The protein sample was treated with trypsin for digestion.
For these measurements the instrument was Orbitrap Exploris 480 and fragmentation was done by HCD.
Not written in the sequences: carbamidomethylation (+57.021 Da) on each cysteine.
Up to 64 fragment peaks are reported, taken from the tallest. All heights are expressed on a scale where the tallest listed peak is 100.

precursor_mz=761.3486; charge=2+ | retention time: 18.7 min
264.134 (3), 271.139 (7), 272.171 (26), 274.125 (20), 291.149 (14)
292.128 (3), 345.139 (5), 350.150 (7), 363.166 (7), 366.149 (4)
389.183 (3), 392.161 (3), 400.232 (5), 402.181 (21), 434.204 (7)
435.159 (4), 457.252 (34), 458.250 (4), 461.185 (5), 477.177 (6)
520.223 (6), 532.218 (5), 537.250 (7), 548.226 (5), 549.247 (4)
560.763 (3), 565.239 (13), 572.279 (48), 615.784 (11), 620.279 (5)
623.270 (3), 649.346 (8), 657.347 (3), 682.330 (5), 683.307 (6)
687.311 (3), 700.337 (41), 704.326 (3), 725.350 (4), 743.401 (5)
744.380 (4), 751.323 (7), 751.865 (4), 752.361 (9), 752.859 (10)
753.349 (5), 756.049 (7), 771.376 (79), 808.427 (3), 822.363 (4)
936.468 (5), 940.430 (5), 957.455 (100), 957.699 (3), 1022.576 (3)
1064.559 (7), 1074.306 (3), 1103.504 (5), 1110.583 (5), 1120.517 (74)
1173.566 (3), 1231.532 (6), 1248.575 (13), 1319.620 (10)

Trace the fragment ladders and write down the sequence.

The neutral mass of the precursor (m/z 761.3486, 2+) is 1520.683 Da.

y series, C-terminal residue first, counted from water plus a proton (19.018):
y2 272.171: +253.153 = tentatively P + R, order unknown
y3 400.232: +128.061 = Q
y4 457.252: +57.020 = G
y5 572.279: +115.027 = possibly D
y6 700.337: +128.058 = Q
y7 771.376: +71.039 = A
y8 957.455: +186.079 = W
y9 1120.517: +163.062 = Y
y10 1248.575: +128.058 = Q
y11 1319.620: +71.045 = A
Last y ion to MH+: 202.07 = tentatively A + M, or D + S, order unknown

The b ladder begins at 1.007 (a proton) and is read from the N-terminus:
b? 274.125: +273.118 = tentatively C(+57.02) + L/I, or S + W, order unknown
b? 402.181: +128.056 = Q
b? 565.239: +163.058 = Y
b? 751.323: +186.084 = W
b? 822.363: +71.040 = A

Combined: (202.07 Da)AQYWAQ(115.027 Da)GQ(253.153 Da). These steps give only the mass of each gap.

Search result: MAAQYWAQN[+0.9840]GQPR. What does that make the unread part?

MA accounts for the 202.07 gap (calc. 202.078).
N[+0.9840] accounts for the 115.027 gap (calc. 115.027).
PR accounts for the 253.153 gap (calc. 253.154).
Total: 1520.683 Da calculated, 1520.683 Da from the precursor.

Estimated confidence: 99%
Annotated peaks: internal QY-CO (264.134) | internal AAQ (271.139) | y2 (272.171) | b3 (274.125) | internal QY (292.128) | internal YW (350.150) | internal AQY (363.166) | y3 (400.232) | b4 (402.181) | internal AAQY (434.204) | y4 (457.252) | a5 (537.250) | internal AQYW (549.247) | y9 2+ (560.763) | b5 (565.239) | y5 (572.279) | y6-NH3 (683.307) | y12-NH3 2+ (687.311) | y6 (700.337) | b6 (751.323) | y7 (771.376) | b7 (822.363) | y8-NH3 (940.430) | y8 (957.455) | y9 (1120.517) | y10 (1248.575) | y11 (1319.620)